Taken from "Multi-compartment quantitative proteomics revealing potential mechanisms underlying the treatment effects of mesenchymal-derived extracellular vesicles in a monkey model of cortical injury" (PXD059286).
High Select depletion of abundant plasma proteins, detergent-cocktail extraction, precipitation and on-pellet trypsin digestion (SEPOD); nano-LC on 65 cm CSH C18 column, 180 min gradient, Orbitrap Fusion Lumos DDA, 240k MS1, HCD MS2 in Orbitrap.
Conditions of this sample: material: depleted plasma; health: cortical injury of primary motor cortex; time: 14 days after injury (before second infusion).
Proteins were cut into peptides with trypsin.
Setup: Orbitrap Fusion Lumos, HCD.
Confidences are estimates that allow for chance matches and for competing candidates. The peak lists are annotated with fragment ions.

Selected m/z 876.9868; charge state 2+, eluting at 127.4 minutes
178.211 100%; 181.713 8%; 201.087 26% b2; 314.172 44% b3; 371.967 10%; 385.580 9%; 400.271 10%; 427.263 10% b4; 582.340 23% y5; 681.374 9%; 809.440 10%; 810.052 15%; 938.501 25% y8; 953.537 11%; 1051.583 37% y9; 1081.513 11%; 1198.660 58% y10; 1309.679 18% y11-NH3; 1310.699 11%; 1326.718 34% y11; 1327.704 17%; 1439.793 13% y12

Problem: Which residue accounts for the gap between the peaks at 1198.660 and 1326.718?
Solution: Gap: 128.058 | Match: glutamine (Q) | Residue mass: 128.059

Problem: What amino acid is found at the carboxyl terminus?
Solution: It is lysine (K).

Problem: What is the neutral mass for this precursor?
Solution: Neutral mass: 1751.959 Da; formula: (m/z − 1.00728) × 2.

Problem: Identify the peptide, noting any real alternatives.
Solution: EALIQFLEQVHQGIK
Conf.: 0.99

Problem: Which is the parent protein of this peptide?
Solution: Carboxypeptidase N catalytic chain (CPN1, F6XVC9), residues 329 to 343; it is shared, with other genes numbering 1.

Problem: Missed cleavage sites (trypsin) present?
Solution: Count: 0.

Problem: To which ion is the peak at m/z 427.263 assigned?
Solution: At m/z 427.263: b4, corresponding to the first 4 residues (EALI), charge 1+.

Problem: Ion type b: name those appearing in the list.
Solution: b2, b3 and b4.